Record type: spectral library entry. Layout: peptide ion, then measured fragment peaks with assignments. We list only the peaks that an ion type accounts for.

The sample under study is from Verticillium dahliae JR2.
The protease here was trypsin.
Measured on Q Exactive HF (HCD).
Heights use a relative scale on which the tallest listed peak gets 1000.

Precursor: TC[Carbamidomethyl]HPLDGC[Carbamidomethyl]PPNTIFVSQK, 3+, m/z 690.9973
147.113 142 [y1]
216.098 67 [internal NT]
258.144 128 [y2-NH3]
275.172 71 [y2]
309.156 208 [internal PPN]
326.173 99 [internal PLD]
362.203 398 [y3]
391.172 84 [b7^2+]
399.145 412 [b3]
410.204 85 [internal PPNT]
461.273 158 [y4]
508.778 78 [y9-NH3^2+]
517.289 160 [y9^2+]
556.808 154 [y10-H2O^2+]
557.306 250 [y10-NH3^2+]
565.814 1000 [y10^2+]
608.342 410 [y5]
609.274 81 [b5]
721.429 129 [y6]
724.305 151 [b6]
781.328 192 [b7]
822.478 203 [y7]
913.366 215 [a8]
936.518 165 [y8]
941.360 700 [b8]
1016.551 115 [y9-NH3]
1033.569 425 [y9]
1130.620 214 [y10]
Confidence in the match: very strong, 99%

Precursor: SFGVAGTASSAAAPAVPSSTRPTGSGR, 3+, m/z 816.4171
207.113 307 [a2]
235.108 277 [b2]
292.129 661 [b3]
363.206 256 [a4]
373.188 79 [b4-H2O]
391.198 145 [b4]
434.238 63 [a5]
444.226 95 [b5-H2O]
462.235 88 [b5]
501.245 41 [b6-H2O]
551.783 225 [y11^2+]
574.292 85 [y6]
602.293 68 [b7-H2O]
673.331 96 [b8-H2O]
685.363 722 [y14^2+]
720.883 342 [y15^2+]
756.400 464 [y16^2+]
791.919 421 [y17^2+]
835.435 513 [y18^2+]
870.442 54 [y19-NH3^2+]
878.951 990 [y19^2+]
914.471 586 [y20^2+]
964.994 312 [y21^2+]
984.500 164 [y22-H2O^2+]
993.505 1000 [y22^2+]
1020.017 155 [y23-H2O^2+]
1029.022 954 [y23^2+]
1085.536 135 [y11-NH3]
1102.554 57 [y11]
1107.071 164 [y25^2+]
1352.699 80 [y14-NH3]
1369.718 55 [y14]
Confidence in the match: very strong, 99%

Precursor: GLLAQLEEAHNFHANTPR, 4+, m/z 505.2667
143.118 1000 [a2]
171.113 342 [b2]
547.270 304 [y9^2+]
549.265 234 [b15^3+]
549.598 383 [b15^3+ iso1]
558.304 382 [y5]
582.790 290 [y10^2+]
647.308 235 [y11^2+]
711.827 335 [y12^2+]
712.336 440 [y12^2+ iso1]
768.373 526 [y13^2+]
842.423 308 [y7]
956.468 303 [y8]
Confidence in the match: strong, 90%